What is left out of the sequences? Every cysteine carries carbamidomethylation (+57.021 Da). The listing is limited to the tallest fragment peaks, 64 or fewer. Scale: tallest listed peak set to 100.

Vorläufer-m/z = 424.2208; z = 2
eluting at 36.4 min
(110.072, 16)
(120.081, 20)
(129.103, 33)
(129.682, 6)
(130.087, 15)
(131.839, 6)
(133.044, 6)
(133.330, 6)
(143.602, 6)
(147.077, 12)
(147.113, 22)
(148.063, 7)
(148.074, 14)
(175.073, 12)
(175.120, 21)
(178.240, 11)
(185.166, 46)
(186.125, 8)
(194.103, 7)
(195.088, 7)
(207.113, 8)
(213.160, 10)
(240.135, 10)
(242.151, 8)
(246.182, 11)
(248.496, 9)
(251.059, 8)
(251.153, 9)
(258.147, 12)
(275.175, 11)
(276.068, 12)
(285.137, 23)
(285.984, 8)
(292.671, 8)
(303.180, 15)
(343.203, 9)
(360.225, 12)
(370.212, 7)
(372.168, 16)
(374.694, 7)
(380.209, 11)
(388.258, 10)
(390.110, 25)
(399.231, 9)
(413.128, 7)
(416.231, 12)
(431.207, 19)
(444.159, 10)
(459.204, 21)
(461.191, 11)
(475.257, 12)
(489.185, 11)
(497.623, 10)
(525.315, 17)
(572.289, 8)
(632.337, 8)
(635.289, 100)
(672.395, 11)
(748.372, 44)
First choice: VLCDNVK
Estimated confidence: secure
Mods: only the fixed ones | Elemental formula: C35H62N10O12S | Backbone bonds with an ion: 6 of 6 | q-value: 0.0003 | Protein: Malic enzyme (men-1, Q9U296)
Assigned peaks: 147.113: y1, 246.182: y2, 360.225: y3, 475.257: y4, 635.289: y5, 748.372: y6, 213.160: b2, 129.103: y1-18, 130.087: y1-17, 343.203: y3-17, 185.166: a2, 390.110: int CDN, 133.044: imm(C(cam))
Another precursor seems to contribute: SSFHIQK (2+), giving 175.073: b2, 275.175: y2, 388.258: y3, 459.204: b4, 525.315: y4, 572.289: b5

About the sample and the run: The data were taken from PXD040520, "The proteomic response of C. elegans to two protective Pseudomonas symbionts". Sampled organism(s): Caenorhabditis elegans. Conditions of this sample: material: whole body; genotype: wild type; treatment: Pseudomonas lurida MYb11; time: 12 h post L4 (young adult); medium: peptone-free medium plates. The protein sample was treated with trypsin for digestion. Fragment spectra were generated by HCD and measured on Orbitrap Fusion Lumos.